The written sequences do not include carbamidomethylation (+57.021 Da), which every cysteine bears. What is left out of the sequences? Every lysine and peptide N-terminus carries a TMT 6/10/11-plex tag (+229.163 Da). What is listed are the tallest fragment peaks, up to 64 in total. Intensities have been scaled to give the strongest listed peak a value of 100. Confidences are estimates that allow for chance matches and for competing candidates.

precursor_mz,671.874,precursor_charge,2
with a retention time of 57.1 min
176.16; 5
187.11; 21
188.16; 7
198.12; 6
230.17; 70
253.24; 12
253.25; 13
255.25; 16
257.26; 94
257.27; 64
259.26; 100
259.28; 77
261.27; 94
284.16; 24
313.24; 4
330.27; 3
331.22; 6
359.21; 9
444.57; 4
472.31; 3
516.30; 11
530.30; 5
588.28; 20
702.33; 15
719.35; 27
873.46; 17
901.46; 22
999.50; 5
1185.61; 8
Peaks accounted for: y2 = 187.11, tag ion = 230.17, y3 = 284.16, a1 = 331.22, b1 = 359.21, b6++ = 530.30, b4 = 588.28, b5 = 702.33
Proposed sequence: EGGDNKPPA
Posterior probability: 90%
Modifications: only the fixed ones
Molecular formula: C52[13C]8H97N13[15N]2O19
Matched intensity: 22%
Cleavages seen: 5 of 8
Precursor neutral mass: 1341.733 Da

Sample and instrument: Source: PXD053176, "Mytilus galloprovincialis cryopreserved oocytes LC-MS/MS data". The biological material was derived from Mytilus galloprovincialis. Sample details: material: oocytes; multiplexed conditions: seawater control, DMSO 1.5 M, ethylene glycol 1.5 M, each cryoprotectant with flash freezing or monitored slow freezing; fraction: 1. Proteins were proteolysed with trypsin. What were the spectra measured on? LTQ Orbitrap Elite.